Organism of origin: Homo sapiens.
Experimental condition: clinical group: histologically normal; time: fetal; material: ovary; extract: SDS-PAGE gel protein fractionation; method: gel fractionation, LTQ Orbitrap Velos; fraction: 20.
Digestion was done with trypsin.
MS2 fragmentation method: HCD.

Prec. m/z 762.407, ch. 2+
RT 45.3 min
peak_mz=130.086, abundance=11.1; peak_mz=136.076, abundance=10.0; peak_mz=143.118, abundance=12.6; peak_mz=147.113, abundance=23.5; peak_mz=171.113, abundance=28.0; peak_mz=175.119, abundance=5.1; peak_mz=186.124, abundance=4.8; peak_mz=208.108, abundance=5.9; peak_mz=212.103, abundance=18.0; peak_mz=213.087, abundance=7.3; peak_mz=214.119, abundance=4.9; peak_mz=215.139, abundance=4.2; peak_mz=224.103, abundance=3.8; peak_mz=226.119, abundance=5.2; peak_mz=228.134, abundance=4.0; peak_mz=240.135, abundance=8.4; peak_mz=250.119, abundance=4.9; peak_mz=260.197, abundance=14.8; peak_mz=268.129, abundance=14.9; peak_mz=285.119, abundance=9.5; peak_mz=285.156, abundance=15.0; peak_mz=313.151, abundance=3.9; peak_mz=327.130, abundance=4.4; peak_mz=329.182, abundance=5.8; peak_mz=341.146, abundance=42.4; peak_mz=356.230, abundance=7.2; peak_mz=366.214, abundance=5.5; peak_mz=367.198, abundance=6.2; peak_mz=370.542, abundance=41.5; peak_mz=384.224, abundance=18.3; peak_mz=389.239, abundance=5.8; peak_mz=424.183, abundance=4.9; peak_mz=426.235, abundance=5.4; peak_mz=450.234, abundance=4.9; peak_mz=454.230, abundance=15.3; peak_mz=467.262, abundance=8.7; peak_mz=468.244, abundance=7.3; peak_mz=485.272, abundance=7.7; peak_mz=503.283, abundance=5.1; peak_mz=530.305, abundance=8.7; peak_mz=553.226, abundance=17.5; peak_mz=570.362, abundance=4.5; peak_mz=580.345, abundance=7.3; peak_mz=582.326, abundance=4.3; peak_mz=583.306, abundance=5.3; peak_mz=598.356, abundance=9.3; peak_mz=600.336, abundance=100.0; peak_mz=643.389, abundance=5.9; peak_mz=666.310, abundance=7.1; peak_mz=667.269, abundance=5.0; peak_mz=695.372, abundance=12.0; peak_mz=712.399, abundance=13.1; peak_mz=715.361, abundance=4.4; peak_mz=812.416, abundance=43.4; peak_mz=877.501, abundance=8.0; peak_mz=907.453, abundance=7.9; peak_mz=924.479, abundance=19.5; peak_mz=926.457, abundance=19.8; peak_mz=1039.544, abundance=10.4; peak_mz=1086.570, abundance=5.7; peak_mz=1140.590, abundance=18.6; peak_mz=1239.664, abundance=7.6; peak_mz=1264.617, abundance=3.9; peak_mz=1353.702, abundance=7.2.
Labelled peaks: y5 (600.336), y7 (812.416), PNE internal (341.146), b1 (171.113), y1 (147.113), y8 (926.457), b8 (924.479), y10 (1140.590), b3 (384.224), NP internal (212.103), PDPNE internal (553.226), b8-NH3(2+) (454.230), b2 (285.156), b2-NH3 (268.129), y2 (260.197), b6 (712.399), a1 (143.118), b6-NH3 (695.372), y1-NH3 (130.086), y9 (1039.544), b5 (598.356), b4-H2O (467.262), b8-NH3 (907.453), b4 (485.272), y11 (1239.664), PD internal (213.087), b5-H2O (580.345), b4-NH3 (468.244), a3 (356.230), y12 (1353.702), PDPNEI internal (666.310), b3-NH3 (367.198), TLN internal (329.182), y3 (389.239), b3-H2O (366.214), TLNP internal (426.235), y5-NH3 (583.306), y4 (503.283), NPDP internal (424.183), NV internal (214.119), NV-CO internal (186.124), a5 (570.362), NPD internal (327.130), y6 (715.361), y5-H2O (582.326), TL internal (215.139), LN internal (228.134), b11 (1264.617)
Interpretation: [Acetyl]-KNVTLNPDPNEIK, probability 99%
Modified residues: acetylation on the N-terminus; Elemental formula: C66H110N18O23; Calculated monoisotopic mass: 1522.7991 Da; Explained intensity: 82%; Cleavages seen: 12 of 12; Taxon: Homo sapiens